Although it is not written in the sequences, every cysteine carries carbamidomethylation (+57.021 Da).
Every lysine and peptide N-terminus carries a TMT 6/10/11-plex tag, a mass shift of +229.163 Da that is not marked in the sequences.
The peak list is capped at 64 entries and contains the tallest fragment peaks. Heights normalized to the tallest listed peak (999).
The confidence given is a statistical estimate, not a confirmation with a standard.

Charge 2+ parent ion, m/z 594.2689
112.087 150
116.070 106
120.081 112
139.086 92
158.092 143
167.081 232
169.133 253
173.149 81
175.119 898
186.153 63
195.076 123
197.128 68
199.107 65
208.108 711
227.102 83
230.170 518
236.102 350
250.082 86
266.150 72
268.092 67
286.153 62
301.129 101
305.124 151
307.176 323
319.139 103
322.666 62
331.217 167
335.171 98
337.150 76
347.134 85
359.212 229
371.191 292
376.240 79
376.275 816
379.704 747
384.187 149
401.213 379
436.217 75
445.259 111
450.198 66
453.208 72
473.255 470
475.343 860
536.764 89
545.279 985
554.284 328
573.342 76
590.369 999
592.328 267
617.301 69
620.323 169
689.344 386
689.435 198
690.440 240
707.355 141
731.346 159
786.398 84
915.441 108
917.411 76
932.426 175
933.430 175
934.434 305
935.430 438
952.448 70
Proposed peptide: ENFS[Phospho]PER (99%)
Mods: phosphorylation on S4
Elemental formula: C45[13C]4H76N12[15N]O19P
Monoisotopic mass: 1186.5223 Da
Matched intensity: 37%
Organism: Homo sapiens
Fragment assignments: 175.119 = y1+ | 401.213 = y3+ | 359.212 = b1+ | 473.255 = b2+ | 620.323 = b3+ | 158.092 = y1-NH3+ | 286.153 = y2-H2O+ | 384.187 = y3-NH3+ | 617.301 = y5-H3PO4+ | 731.346 = y6-H3PO4+ | 689.344 = b4-H3PO4+ | 786.398 = b5-H3PO4+ | 915.441 = b6-H3PO4+ | 331.217 = a1+ | 445.259 = a2+ | 592.328 = a3+ | 545.279 = parent-H3PO4++ | 112.087 = imm R-NH3 | 120.081 = imm F | 230.170 = cleaved tag

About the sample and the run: The sample was sourced from Homo sapiens. Sample details: material: biliary tract cancer cells; strain: KKU-100; time: 15 min; extract: Fe(III)-IMAC phosphopeptide enrichment. Proteolytic enzyme: trypsin. The instrument in this experiment was Q Exactive.